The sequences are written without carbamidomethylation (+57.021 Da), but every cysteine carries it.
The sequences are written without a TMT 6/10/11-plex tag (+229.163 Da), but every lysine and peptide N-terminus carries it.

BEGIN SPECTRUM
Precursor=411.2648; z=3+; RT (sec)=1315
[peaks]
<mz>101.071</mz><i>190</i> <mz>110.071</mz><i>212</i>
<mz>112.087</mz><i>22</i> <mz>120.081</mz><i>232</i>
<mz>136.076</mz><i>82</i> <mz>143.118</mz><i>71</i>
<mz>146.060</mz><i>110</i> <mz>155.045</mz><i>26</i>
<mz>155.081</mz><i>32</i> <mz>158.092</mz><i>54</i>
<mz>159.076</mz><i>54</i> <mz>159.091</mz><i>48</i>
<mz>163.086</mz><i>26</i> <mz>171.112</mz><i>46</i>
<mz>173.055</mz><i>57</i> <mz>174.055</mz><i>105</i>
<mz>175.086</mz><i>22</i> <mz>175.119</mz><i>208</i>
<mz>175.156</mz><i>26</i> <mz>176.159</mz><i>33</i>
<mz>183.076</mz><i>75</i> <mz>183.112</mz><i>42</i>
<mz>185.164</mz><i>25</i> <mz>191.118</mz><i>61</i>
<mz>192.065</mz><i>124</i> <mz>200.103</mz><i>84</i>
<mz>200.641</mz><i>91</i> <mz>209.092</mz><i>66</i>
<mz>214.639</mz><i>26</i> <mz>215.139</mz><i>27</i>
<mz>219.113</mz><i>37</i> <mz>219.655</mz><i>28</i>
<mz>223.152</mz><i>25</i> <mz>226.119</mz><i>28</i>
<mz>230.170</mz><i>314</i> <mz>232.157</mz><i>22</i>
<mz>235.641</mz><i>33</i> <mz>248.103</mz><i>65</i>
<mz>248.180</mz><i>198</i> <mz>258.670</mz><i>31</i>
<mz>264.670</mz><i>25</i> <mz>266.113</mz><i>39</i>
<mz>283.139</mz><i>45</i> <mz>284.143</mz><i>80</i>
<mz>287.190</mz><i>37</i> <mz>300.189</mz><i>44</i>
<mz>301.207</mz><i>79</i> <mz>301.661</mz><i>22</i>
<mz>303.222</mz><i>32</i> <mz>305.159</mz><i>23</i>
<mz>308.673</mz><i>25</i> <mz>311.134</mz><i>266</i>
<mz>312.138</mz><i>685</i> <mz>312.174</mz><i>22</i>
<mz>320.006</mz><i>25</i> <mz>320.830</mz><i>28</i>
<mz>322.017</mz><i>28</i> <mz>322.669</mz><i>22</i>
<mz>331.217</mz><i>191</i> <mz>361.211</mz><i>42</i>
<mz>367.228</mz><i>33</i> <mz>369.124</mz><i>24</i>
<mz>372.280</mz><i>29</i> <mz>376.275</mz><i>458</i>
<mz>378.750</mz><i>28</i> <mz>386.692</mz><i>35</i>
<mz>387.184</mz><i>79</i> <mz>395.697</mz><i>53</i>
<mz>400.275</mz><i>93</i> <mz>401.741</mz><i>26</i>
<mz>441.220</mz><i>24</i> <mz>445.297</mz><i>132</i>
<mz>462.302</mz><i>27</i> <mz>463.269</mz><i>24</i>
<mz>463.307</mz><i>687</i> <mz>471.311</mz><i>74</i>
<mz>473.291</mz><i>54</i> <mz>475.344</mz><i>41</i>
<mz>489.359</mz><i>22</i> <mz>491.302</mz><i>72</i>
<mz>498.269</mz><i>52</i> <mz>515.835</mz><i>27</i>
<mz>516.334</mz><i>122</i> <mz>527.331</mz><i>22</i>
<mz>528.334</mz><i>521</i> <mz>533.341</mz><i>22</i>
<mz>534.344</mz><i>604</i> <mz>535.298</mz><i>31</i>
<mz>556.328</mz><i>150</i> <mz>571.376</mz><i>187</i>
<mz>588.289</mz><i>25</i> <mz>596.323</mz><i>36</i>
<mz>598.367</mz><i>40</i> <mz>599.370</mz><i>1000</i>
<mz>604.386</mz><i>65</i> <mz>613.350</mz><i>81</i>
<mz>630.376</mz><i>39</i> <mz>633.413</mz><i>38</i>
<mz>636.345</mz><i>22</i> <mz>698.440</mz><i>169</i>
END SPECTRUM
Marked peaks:
y1 +K	376.275
y2 +S	463.307
y2 2+	232.157
y3 +A	534.344
y4 +V	633.413
b1 +A	301.207
b2 +V	400.275
b3 +A	471.311
b4 +G	528.334
b5 +A	599.370
b6 +V	698.440
y2-H2O	445.297
y2-H2O 2+	223.152
y3-H2O	516.334
y3-H2O 2+	258.670
a2	372.280
a5	571.376
int. VA-CO	143.118
int. AS	159.076
int. VA	171.112
int. AGA	200.103
whole tag	230.170
Leading candidate: AVAGAVASK
Confidence in the match: 0.99
Other contenders: none close
Molecular formula: C49[13C]8H100N12[15N]2O15
Monoisotopic mass: 1230.7702 Da
Precursor mass error: +1.9 ppm
Cleavages seen: 8 of 8
Order not shown by the fragments: none

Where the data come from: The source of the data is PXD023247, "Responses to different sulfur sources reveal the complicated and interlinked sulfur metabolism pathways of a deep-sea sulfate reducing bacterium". Sampled organism(s): Oceanidesulfovibrio marinus. The sample: run type: fraction series; strain: CS1; material: cells. Protein cleavage by trypsin. MS/MS on Q Exactive Plus, fragmentation by HCD.